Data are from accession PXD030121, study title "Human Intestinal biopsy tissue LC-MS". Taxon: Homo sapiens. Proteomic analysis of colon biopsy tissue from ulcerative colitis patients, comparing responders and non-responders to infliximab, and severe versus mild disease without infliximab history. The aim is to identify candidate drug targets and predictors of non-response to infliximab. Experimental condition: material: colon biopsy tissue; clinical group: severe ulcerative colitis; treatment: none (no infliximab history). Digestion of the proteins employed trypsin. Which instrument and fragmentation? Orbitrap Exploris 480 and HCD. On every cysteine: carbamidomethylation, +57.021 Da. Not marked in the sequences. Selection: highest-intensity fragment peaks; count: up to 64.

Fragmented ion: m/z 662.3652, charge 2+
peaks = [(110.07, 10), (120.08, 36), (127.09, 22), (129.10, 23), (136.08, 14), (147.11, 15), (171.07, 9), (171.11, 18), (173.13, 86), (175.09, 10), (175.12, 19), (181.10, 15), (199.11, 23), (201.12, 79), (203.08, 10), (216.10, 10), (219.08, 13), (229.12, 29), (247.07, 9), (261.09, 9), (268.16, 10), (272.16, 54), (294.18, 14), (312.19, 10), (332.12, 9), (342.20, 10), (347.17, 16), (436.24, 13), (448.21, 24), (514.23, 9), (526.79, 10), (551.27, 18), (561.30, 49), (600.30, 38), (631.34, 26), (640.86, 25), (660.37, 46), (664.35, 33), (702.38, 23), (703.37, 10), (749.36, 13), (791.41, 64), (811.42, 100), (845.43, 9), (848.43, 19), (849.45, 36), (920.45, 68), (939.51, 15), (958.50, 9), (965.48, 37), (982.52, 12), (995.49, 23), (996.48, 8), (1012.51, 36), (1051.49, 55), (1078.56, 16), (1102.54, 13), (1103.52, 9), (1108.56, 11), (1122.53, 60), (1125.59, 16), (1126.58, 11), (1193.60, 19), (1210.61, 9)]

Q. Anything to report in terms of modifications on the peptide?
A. Yes, record carbamylation on K4.

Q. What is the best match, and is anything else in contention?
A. IDLK(carb)FIDTTSK
ID confidence: probable

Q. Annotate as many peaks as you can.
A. 120.08 (Imm-F), 129.10 (y1-H2O), 147.11 (y1), 201.12 (a2), 229.12 (b2), 342.20 (b3), 436.24 (y4), 551.27 (y5), 660.37 (b5), 664.35 (y6), 811.42 (y7), 982.52 (y8), 1193.60 (y10-NH3)